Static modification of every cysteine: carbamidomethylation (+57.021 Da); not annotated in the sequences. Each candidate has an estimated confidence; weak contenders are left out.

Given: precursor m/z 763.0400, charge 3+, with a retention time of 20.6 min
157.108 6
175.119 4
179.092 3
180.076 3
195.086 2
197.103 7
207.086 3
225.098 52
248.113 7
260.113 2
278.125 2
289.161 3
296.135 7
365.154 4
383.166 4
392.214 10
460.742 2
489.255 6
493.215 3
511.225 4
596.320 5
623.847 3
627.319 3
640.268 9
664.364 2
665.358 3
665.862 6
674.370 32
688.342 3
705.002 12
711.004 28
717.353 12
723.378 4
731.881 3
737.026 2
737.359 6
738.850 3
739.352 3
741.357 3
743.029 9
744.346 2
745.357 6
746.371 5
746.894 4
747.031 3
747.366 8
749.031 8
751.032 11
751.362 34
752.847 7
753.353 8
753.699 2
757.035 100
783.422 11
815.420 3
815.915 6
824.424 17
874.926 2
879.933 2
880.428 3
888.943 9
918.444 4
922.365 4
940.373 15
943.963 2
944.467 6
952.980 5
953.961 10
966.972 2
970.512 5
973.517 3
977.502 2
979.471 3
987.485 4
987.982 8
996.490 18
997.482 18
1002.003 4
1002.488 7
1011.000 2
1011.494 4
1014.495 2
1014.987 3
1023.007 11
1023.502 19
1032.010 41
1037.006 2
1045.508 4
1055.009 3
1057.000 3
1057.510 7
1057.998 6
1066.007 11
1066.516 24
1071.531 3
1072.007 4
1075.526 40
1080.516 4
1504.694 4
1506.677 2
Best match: HSASQEGQDTIRGHPGPSRGGR
ID confidence: firm, 99%
Chemical formula: C91H147N37O33; Theoretical neutral mass: 2286.0962 Da; Cleavages seen: 14 of 21; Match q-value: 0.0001; Protein: Filaggrin (FLG, P20930); Position in protein: 2128-2149; Observed mass: 2286.098 Da; Residues whose order the peaks leave open: G7-Q8, I11-R12, P15-R19
Ions assigned:
- parent-H2O^3, 757.035
- b2, 225.098
- y20^2, 1032.010
- y21^2, 1075.526
- y13^2, 674.370
- y21-H2O^2, 1066.516
- y20-NH3^2, 1023.502
- y19^2, 996.490
- y16^2, 824.424
- b9, 940.373
- y21^3, 717.353
- y20-H2O^2, 1023.007
- y8, 783.422
- y8^2, 392.214
- b6, 640.268
- y17^2, 888.943
- y19-NH3^2, 987.982
- b14^2 iso1, 753.353
- b14^2, 752.847
- b3, 296.135
- a2, 197.103
- b21^2 iso1, 1057.510
- y10^2, 489.255
- y16-NH3^2, 815.915
- y1-H2O, 157.108
- y18-NH3^2, 944.467
- y13-NH3^2, 665.862
- y18^2, 952.980
- y19-H2O^2, 987.485
- y14-NH3^2, 723.378
- b4-H2O, 365.154
- b9-H2O, 922.365
- y1, 175.119
- b4, 383.166
- b14, 1504.694
- b5, 511.225
- y17-NH3^2, 880.428
- y16-H2O^2, 815.420
- y3, 289.161
- y20^3, 688.342
- b2-H2O, 207.086
- b21^2, 1057.000
- y14^2, 731.881
- y12^2, 623.847
- b5-H2O, 493.215
- y13-H2O^2, 665.358
- b3-H2O, 278.125
- y17-H2O^2, 879.933
- y10, 977.502
- y9^2, 460.742
- y18-H2O^2, 943.963
- int. GH, 195.086

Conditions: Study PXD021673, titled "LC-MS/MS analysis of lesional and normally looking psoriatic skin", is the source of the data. Sample species: Homo sapiens. Sample details: material: healthy skin; clinical group: healthy volunteer. Protease: trypsin. Instrument = Q Exactive; fragmentation = HCD.